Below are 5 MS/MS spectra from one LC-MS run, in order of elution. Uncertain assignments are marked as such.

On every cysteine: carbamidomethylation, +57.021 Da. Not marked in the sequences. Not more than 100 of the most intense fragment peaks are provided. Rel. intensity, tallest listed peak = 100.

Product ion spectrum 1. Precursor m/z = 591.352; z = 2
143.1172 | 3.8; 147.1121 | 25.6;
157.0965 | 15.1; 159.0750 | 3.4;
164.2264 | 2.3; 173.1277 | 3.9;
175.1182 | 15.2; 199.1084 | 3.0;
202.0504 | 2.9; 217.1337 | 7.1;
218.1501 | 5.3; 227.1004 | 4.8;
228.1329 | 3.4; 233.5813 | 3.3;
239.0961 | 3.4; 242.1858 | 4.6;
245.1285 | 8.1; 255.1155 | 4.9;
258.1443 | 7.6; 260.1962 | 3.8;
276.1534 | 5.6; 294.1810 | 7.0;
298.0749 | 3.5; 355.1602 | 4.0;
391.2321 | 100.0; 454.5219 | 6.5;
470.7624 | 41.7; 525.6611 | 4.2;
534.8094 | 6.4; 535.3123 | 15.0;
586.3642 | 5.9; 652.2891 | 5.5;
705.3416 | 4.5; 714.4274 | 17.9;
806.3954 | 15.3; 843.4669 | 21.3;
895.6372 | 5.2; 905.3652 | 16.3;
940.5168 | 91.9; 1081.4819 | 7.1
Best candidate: LKPEQQALVR
ID confidence: secure, 99%
Mods: none | Share of listed intensity explained: 40% | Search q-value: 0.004 | Measured neutral mass: 1180.689 Da | Residues whose order the peaks leave open: Q6-V9
Peaks accounted for:
| m/z | ion |
|---|---|
| 175.1182 | y1 |
| 242.1858 | b2 |
| 355.1602 | int PEQ |
| 470.7624 | y8^2 |
| 534.8094 | y9^2 |
| 586.3642 | y5 |
| 714.4274 | y6 |
| 843.4669 | y7 |
| 940.5168 | y8 |

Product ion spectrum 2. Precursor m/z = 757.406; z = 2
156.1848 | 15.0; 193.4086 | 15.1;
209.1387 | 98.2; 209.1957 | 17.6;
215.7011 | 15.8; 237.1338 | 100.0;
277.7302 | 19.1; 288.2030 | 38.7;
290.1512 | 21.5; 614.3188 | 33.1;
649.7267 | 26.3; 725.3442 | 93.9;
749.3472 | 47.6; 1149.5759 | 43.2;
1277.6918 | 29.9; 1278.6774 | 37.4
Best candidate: HVKPELIYSNEGK
ID confidence: uncertain, 60%
Other candidates: anything else [uncertain, 40%]
Measured neutral mass: 1512.797 Da
Peaks accounted for:
| m/z | ion |
|---|---|
| 209.1387 | a2 |
| 237.1338 | b2 |
| 1149.5759 | y10 |
| 1277.6918 | y11 |

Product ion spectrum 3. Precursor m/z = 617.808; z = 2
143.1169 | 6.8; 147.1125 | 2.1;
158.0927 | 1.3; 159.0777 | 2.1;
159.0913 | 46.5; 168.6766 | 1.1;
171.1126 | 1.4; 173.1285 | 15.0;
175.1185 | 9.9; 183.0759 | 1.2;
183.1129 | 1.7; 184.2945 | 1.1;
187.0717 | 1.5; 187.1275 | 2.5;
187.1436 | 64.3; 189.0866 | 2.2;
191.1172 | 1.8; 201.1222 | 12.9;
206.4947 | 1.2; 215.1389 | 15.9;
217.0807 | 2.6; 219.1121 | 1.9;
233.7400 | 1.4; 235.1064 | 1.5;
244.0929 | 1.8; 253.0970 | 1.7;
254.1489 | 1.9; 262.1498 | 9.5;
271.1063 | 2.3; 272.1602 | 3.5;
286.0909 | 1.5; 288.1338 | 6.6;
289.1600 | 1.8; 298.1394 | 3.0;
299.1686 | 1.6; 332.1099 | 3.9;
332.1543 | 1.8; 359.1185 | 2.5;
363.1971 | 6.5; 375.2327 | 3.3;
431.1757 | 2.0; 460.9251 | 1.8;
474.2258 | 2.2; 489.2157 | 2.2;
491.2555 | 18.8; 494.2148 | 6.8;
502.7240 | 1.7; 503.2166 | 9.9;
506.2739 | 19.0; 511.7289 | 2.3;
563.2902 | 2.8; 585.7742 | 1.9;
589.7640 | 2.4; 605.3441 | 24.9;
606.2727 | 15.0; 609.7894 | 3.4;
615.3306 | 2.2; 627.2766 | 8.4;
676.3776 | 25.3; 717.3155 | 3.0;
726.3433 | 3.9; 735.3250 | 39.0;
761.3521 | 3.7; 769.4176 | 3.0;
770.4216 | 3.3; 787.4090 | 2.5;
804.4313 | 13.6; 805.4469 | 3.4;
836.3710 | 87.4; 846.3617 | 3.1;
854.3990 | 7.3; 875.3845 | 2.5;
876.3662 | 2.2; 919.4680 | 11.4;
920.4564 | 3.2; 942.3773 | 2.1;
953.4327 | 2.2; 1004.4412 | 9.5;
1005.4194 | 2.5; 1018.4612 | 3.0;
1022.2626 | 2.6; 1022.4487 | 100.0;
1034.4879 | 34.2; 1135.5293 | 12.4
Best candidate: VTDDQAVMLSR
ID confidence: secure, 99%
Mods: none | Share of listed intensity explained: 27% | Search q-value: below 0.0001 | Species: Bdellovibrio bacteriovorus | Measured neutral mass: 1233.601 Da | Residues whose order the peaks leave open: none
Peaks accounted for:
| m/z | ion |
|---|---|
| 158.0927 | y1-NH3 |
| 173.1285 | a2 |
| 175.1185 | y1 |
| 183.1129 | b2-H2O |
| 201.1222 | b2 |
| 262.1498 | y2 |
| 298.1394 | b3-H2O |
| 299.1686 | int QAV |
| 332.1099 | int TDD |
| 359.1185 | int DDQ |
| 375.2327 | y3 |
| 431.1757 | b4 |
| 506.2739 | y4 |
| 605.3441 | y5 |
| 676.3776 | y6 |
| 787.4090 | y7-NH3 |
| 804.4313 | y7 |
| 919.4680 | y8 |
| 1034.4879 | y9 |
| 1135.5293 | y10 |

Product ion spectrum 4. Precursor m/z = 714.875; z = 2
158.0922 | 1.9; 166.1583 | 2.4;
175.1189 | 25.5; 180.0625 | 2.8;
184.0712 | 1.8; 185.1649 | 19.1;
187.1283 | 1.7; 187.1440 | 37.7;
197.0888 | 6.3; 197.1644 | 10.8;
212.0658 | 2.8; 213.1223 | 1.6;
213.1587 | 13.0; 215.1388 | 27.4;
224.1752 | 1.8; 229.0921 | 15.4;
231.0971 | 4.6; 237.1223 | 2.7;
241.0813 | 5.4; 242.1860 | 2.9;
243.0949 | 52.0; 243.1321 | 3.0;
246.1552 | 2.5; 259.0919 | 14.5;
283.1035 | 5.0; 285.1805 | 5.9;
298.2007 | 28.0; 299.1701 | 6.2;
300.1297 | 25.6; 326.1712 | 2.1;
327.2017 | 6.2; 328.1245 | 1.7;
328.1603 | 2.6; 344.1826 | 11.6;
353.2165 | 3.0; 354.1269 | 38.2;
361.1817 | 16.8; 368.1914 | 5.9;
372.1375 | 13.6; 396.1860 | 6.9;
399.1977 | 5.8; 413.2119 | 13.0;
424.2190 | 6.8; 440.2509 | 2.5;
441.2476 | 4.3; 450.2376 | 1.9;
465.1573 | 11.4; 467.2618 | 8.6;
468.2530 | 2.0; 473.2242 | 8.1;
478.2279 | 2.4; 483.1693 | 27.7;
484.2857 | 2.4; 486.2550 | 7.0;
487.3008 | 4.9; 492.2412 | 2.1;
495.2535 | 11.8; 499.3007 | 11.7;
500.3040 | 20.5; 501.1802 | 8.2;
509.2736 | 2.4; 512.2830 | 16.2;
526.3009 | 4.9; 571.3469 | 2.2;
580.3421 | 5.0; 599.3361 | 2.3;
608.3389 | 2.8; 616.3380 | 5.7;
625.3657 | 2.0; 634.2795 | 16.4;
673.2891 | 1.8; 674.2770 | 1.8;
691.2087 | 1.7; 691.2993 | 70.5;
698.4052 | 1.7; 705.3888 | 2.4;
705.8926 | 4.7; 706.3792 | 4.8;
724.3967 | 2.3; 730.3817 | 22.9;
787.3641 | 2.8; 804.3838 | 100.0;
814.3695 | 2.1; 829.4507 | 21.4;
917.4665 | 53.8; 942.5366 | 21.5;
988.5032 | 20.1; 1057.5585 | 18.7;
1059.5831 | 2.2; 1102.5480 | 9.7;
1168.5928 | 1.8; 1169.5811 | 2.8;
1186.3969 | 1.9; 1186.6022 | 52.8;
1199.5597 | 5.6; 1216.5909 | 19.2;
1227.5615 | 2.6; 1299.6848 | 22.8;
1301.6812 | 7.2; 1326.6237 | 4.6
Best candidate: LVNNAILGGTDADR
ID confidence: secure, 99%
Mods: none | Share of listed intensity explained: 42% | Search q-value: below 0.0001 | Species: Bdellovibrio bacteriovorus | Measured neutral mass: 1427.735 Da | Residues whose order the peaks leave open: L1-V2, G9-D11, A12-D13
Peaks accounted for:
| m/z | ion |
|---|---|
| 158.0922 | y1-NH3 |
| 175.1189 | y1 |
| 185.1649 | a2 |
| 213.1587 | b2 |
| 299.1701 | int NAI |
| 300.1297 | int NNA |
| 327.2017 | b3 |
| 328.1603 | int VNN |
| 361.1817 | y3 |
| 399.1977 | int VNNA |
| 413.2119 | int NNAI |
| 424.2190 | b4-NH3 |
| 441.2476 | b4 |
| 484.2857 | a5 |
| 495.2535 | b5-NH3 |
| 512.2830 | b5 |
| 608.3389 | b6-NH3 |
| 625.3657 | b6 |
| 634.2795 | y6 |
| 673.2891 | y7-H2O |
| 674.2770 | y7-NH3 |
| 691.2993 | y7 |
| 787.3641 | y8-NH3 |
| 804.3838 | y8 |
| 917.4665 | y9 |
| 988.5032 | y10 |
| 1102.5480 | y11 |
| 1199.5597 | y12-NH3 |
| 1216.5909 | y12 |

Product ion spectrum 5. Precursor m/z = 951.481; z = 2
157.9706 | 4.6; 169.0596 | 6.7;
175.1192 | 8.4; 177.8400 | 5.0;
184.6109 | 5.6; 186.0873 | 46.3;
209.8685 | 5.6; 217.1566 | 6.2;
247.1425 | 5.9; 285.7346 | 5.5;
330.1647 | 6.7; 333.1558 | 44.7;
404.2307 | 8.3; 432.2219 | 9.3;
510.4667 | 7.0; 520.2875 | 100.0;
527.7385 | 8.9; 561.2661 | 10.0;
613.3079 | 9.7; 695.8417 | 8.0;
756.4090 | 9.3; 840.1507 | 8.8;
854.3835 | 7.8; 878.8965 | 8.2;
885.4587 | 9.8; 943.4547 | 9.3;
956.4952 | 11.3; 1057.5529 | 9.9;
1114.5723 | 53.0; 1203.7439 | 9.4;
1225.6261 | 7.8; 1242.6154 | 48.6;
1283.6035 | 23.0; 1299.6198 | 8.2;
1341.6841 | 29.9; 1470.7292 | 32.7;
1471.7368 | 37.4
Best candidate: GQFVEVQGTAEHVPFTR
ID confidence: secure, 99%
Mods: none | Share of listed intensity explained: 81% | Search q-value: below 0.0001 | Species: Bdellovibrio bacteriovorus | Measured neutral mass: 1900.947 Da | Residues whose order the peaks leave open: G1-Q2, P14-T16
Peaks accounted for:
| m/z | ion |
|---|---|
| 169.0596 | b2-NH3 |
| 175.1192 | y1 |
| 186.0873 | b2 |
| 247.1425 | int FV |
| 333.1558 | b3 |
| 404.2307 | a4 |
| 432.2219 | b4 |
| 520.2875 | y4 |
| 561.2661 | b5 |
| 613.3079 | y11-NH3^2 |
| 756.4090 | y6 |
| 885.4587 | y7 |
| 956.4952 | y8 |
| 1057.5529 | y9 |
| 1114.5723 | y10 |
| 1242.6154 | y11 |
| 1283.6035 | b12 |
| 1341.6841 | y12 |
| 1470.7292 | y13 |
| 1471.7368 | y13 M+1 |

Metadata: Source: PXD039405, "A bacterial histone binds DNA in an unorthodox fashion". Sample conditions: organism: Bdellovibrio bacteriovorus; material: cells; extract: whole cell extract; method: Q Exactive, HCD, 120 min gradient. enzyme=trypsin. Peptide fragmentation: HCD.